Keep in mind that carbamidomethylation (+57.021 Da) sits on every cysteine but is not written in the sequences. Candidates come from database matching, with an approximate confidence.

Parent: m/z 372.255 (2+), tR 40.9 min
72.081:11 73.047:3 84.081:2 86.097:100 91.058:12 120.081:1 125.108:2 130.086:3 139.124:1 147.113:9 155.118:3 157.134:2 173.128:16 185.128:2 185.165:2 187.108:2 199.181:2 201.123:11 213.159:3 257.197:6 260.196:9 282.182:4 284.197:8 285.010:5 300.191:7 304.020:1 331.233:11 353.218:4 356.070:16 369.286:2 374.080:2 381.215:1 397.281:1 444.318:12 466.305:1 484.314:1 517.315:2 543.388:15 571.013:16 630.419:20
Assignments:
y1 +K	147.113
y2 +I	260.196
y3 +A	331.233
y4 +L	444.318
y5 +V	543.388
y6 +S	630.419
b2 +LS	201.123
b3 +V	300.191
b5 +LA	484.314
y1-NH3	130.086
b3-H2O	282.182
b5-H2O	466.305
a2	173.128
int. LA-CO	157.134
int. LA	185.128
int. VL-CO	185.165
int. SV	187.108
int. VL	213.159
int. VLA	284.197
int. VLAI	397.281
imm(V)	72.081
imm(K-NH3)	84.081
imm(L/I)	86.097
Shortlist:
* LSVLAIK (confidence 0.99)
PTMs: none
Theoretical neutral mass: 742.4953 Da
Share of listed intensity explained: 76%
Bonds covered: 6 of 6
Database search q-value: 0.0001
Organism: Sordaria macrospora
Neutral mass: 742.495 Da
Residues the ladder does not order: none

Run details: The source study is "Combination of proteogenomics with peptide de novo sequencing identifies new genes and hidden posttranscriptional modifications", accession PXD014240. Species sampled: Sordaria macrospora. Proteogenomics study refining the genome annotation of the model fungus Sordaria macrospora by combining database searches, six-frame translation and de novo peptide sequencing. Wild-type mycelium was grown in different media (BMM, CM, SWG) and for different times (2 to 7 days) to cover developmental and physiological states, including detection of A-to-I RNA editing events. Peptides were generated by digestion with trypsin.